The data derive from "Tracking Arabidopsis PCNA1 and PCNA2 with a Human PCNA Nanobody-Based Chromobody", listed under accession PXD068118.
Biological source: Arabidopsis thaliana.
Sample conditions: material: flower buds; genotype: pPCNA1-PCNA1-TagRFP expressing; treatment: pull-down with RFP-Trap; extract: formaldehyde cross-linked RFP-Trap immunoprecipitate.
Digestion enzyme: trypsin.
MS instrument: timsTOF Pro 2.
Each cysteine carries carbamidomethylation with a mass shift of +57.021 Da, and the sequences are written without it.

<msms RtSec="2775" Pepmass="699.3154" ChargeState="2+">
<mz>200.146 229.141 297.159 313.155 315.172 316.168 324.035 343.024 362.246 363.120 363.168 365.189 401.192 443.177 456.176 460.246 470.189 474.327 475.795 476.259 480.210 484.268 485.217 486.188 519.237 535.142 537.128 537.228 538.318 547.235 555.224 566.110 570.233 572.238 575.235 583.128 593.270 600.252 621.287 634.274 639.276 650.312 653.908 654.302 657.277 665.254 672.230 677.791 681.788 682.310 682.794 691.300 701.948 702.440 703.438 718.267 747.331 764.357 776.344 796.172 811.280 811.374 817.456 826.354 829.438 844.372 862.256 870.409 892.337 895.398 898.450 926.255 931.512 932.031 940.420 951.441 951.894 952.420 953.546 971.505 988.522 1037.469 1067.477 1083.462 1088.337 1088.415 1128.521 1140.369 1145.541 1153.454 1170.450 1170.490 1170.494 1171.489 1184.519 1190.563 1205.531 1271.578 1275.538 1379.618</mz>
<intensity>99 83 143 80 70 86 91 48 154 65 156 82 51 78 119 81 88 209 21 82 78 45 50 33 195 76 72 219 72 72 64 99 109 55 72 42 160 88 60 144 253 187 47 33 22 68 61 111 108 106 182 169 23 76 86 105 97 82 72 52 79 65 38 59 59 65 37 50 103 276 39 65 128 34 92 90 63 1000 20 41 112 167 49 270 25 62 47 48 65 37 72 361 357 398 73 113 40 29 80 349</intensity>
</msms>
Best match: NLSMGMNLGN[Deamidated]MSK
How sure: 98%
Chemical formula: C55H96N16O20S3
Calculated mass: 1396.6149 Da
Share of listed intensity explained: 32%
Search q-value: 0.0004
Order not shown by the fragments: N1-L2, M11-K13
Peak assignments: 365.189 y3, 480.210 y4, 537.228 y5, 650.312 y6, 764.357 y7, 895.398 y8, 952.420 y9, 1083.462 y10, 1170.494 y11, 634.274 b6, 747.331 y7-17, 1153.454 y11-17, 297.159 b3-18, 485.217 b5-18, 844.372 b8-17, 1171.489 y11+i